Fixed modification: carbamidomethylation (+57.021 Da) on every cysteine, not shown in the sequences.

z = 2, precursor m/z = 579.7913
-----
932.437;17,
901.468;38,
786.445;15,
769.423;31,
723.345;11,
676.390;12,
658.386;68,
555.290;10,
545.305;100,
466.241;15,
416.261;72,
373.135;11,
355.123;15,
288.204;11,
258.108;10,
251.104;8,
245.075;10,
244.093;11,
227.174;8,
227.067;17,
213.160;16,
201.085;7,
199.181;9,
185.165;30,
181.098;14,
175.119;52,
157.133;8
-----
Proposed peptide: GAEDQLEGALR [99%]
Molecular formula: C47H79N15O19 | Error: +0.3 ppm | Intensity explained: 75% | Bond coverage: 7 of 10 | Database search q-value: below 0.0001 | Taxon: Pseudomonas aeruginosa
Peak labels: y1 175.119, int. AE 201.085, int. ED-H2O 227.067, int. DQ 244.093, int. ED 245.075, b3 258.108, y2 288.204, b4-H2O 355.123, b4 373.135, y4 416.261, y5 545.305, y6 658.386, y7-NH3 769.423, y7 786.445, y8 901.468

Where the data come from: Sampled organism(s): Pseudomonas aeruginosa PAO1. Sample details: material: cells; medium: M9 minimal medium; time: 16 h (mid-log phase). Proteins were proteolysed with trypsin. Instrument = Q Exactive.